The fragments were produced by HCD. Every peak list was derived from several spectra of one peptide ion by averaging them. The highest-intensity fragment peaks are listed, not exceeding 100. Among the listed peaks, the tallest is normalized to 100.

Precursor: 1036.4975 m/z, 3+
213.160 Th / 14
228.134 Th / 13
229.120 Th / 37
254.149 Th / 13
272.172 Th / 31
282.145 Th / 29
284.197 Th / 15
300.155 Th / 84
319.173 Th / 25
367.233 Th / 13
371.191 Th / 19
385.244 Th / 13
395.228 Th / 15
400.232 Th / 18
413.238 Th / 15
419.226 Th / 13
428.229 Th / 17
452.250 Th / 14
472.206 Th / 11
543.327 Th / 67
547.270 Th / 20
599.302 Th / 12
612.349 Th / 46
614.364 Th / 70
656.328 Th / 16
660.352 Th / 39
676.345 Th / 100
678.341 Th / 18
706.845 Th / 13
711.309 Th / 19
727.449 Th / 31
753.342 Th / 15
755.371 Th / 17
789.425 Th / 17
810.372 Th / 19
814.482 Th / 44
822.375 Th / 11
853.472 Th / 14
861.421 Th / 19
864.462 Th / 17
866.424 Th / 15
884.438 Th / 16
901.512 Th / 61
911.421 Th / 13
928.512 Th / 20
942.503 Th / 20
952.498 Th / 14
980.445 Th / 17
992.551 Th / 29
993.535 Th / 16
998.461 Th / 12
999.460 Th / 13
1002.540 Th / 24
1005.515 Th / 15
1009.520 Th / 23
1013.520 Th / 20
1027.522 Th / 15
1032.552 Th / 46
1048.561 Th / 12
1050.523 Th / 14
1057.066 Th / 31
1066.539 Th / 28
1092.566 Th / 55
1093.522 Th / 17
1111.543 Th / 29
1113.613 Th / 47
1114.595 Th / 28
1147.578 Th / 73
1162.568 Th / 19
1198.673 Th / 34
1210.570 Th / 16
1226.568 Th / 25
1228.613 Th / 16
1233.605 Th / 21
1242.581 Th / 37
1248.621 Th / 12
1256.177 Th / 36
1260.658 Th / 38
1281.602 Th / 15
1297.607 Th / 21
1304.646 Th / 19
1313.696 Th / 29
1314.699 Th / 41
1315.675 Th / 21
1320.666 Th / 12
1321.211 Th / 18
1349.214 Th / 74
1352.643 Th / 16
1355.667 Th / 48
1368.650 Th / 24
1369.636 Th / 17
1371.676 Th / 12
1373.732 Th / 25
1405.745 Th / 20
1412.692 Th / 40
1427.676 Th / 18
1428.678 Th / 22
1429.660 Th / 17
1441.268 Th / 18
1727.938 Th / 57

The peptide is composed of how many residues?
Residue count: 31.

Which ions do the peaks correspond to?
{"319.17": "y3", "371.19": "int. VGDV", "547.27": "b12-H2O++", "612.35": "y6-CH4SO", "676.35": "y6", "678.34": "b14++", "706.85": "b15++", "711.31": "b8", "755.37": "b16++", "789.43": "y7", "810.37": "b9", "861.42": "b18-H2O++", "911.42": "b10", "952.50": "y8", "980.45": "b11-H2O", "998.46": "b11", "999.46": "b11 M+1", "1002.54": "y10-CH4SO", "1009.52": "y9", "1066.54": "y10", "1093.52": "b12-H2O", "1111.54": "b12", "1162.57": "y11-CH4SO", "1226.57": "y11", "1233.61": "y12-CH4SO", "1242.58": "b13", "1297.61": "y12", "1304.65": "y13-CH4SO", "1355.67": "b14", "1368.65": "y13", "1369.64": "y13 M+1", "1412.69": "b15", "1429.66": "b29-H2O++"}

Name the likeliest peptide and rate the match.
HSTGGVGDVTSLMLGPMVAAC[Carbamidomethyl]GGYIPM[Oxidation]ISGR
Reliability: high

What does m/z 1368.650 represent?
Peak at m/z 1368.650, assigned y13: the last 13 residues (AACGGYIPMISGR), charge 1+.

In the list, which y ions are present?
y3, y6, y7, y8, y9, y10, y11, y12 and y13.

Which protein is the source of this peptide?
Thymidine phosphorylase (deoA, P07650), residues 85 to 115.

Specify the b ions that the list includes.
b8, b9, b10, b11, b12, b13, b14, b15 and b16.